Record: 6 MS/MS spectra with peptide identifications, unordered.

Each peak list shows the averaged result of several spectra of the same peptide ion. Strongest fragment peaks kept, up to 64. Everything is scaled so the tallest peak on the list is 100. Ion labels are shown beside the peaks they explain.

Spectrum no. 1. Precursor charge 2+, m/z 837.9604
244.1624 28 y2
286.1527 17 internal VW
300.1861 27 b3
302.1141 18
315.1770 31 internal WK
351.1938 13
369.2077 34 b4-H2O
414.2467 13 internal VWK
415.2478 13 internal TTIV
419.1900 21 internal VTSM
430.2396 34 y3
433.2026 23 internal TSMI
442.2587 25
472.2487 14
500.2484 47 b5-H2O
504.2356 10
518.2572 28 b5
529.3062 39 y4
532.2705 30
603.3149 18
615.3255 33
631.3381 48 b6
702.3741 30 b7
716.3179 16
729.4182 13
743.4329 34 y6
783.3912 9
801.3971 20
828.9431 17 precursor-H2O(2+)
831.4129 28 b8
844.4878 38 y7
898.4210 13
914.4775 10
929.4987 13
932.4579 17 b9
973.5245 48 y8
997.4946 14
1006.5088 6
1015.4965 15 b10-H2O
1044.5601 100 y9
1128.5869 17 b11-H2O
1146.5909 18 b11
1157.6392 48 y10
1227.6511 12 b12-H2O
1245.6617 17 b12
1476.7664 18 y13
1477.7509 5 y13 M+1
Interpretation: VVTSMIAETTIVWKP (near certain, 99%)

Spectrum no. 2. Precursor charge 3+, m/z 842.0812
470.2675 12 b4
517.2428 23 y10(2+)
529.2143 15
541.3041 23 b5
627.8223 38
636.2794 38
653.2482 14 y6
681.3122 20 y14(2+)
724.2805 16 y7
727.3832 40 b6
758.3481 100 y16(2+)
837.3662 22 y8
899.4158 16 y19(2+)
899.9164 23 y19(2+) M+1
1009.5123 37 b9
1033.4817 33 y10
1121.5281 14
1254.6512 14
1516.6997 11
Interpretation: VWALAWNPAPGPGSSPVLASC(cam)SGDK (very likely, 90%)

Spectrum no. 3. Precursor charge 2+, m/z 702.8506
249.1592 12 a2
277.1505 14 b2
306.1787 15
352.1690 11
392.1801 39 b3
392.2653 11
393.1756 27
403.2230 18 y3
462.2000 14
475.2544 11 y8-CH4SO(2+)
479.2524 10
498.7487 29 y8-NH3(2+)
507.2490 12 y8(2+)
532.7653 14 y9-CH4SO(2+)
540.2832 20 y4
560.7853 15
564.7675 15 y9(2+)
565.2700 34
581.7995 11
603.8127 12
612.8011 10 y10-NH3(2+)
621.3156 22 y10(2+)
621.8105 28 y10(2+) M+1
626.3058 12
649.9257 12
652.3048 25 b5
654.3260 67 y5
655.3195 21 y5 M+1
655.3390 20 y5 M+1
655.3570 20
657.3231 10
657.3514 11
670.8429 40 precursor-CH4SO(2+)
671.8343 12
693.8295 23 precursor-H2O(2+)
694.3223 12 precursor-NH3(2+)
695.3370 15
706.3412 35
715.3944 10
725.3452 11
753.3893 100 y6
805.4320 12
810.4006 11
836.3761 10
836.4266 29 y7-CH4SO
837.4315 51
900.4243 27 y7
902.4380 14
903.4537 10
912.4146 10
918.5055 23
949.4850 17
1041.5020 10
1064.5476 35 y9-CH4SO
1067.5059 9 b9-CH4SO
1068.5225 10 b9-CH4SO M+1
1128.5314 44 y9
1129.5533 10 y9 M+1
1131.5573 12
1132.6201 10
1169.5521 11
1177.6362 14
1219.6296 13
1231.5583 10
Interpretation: YLDLM(ox)VNHEVR (near certain, 99%)

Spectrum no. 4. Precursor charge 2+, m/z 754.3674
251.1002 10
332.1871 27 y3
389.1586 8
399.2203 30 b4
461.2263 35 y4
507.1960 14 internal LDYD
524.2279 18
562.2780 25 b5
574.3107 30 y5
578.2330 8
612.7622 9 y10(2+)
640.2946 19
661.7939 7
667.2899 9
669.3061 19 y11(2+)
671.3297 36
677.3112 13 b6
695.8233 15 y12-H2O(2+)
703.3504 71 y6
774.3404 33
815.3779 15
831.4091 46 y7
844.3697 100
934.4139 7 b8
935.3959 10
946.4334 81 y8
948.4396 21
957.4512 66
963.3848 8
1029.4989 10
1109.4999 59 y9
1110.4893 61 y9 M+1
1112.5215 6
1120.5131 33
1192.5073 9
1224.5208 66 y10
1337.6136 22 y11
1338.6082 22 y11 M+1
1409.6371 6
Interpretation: VALDYDQELENAK (near certain, 99%)

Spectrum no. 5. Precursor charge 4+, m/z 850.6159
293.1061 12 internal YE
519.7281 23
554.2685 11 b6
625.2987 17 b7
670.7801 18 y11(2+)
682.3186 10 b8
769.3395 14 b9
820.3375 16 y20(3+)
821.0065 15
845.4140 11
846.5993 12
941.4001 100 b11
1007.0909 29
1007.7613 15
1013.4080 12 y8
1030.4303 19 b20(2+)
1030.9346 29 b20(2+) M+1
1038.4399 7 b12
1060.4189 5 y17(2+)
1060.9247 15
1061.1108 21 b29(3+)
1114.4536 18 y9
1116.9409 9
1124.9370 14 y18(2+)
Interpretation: WPGAAAAGSGDPLEDFC(cam)KDNPETDEC(cam)KVYEA (very likely, 90%)

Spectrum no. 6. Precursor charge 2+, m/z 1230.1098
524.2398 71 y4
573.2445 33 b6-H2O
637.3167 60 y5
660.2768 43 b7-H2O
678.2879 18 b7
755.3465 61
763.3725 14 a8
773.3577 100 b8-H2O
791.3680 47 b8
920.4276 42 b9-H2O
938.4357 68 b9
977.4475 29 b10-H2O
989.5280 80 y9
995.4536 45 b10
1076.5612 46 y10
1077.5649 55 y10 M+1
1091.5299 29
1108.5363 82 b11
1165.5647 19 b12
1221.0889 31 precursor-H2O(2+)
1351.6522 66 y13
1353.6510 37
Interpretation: VSDSTTSIFGIGSMSPAALLYDAR (very likely, 90%)

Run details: The biological material was derived from Zea mays. Dissociation method: CID.